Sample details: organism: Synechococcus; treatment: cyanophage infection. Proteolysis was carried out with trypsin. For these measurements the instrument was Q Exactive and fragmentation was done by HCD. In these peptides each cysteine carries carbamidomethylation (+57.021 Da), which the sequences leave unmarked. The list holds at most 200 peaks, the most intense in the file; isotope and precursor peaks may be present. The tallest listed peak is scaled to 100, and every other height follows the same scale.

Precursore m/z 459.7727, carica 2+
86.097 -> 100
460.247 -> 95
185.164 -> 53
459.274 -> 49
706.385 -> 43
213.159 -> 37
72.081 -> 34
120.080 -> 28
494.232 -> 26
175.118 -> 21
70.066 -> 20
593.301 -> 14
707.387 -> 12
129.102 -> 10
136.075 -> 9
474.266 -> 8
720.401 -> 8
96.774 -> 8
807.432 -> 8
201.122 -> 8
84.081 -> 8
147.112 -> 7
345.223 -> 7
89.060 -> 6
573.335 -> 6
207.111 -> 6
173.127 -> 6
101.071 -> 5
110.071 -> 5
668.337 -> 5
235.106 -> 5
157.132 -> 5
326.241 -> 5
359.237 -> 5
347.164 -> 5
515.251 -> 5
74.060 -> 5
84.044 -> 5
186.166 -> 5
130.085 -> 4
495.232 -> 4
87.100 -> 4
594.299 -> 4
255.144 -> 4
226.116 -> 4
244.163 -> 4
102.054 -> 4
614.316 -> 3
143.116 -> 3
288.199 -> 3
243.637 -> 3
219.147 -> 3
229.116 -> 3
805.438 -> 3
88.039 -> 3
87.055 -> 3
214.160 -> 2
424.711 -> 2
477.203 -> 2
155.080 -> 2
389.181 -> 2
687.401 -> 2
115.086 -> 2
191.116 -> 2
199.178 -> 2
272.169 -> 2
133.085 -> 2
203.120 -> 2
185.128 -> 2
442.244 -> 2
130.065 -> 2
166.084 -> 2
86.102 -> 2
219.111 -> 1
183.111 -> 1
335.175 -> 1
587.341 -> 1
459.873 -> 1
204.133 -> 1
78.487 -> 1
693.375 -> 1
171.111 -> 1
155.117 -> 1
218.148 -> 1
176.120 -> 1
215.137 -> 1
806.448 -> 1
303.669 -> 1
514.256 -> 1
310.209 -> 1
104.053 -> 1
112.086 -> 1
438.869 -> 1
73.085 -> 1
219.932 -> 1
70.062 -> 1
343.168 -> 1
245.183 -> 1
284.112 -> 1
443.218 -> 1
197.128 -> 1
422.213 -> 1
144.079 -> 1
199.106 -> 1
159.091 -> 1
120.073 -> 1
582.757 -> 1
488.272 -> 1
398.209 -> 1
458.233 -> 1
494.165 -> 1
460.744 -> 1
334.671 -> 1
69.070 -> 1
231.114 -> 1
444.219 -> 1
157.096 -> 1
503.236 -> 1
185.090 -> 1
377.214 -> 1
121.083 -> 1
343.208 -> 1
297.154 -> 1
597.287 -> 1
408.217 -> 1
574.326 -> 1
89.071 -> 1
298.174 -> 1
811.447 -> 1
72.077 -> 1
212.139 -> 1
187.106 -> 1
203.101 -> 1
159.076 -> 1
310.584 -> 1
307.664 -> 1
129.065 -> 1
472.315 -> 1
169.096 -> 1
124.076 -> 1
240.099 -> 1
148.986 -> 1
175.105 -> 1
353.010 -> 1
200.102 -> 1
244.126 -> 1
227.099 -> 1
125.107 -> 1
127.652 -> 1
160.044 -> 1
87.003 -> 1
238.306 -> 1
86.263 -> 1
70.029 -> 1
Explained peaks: 86.097 -> imm(L/I), 185.164 -> a2, 706.385 -> y6, 213.159 -> b2, 72.081 -> imm(V), 120.080 -> imm(F), 494.232 -> y4, 175.118 -> y1, 593.301 -> y5, 707.387 -> y6+i, 326.241 -> b3, 347.164 -> y3, 186.166 -> a2+i, 495.232 -> y4+i, 88.039 -> imm(D), 214.160 -> b2+i, 477.203 -> y4-NH3, 176.120 -> y1+i, 112.086 -> imm(R-NH3), 73.085 -> imm(V)+i, 121.083 -> imm(F)+i, 297.154 -> y5^2
Candidate: LVLVFGDR (0.90)
Elemental formula: C43H71N11O11; Calculated mass: 917.5335 Da; Intensity explained: 46%; Bonds covered: 5 of 7; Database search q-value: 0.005; Residues whose order the peaks leave open: L1-V2, G6-D7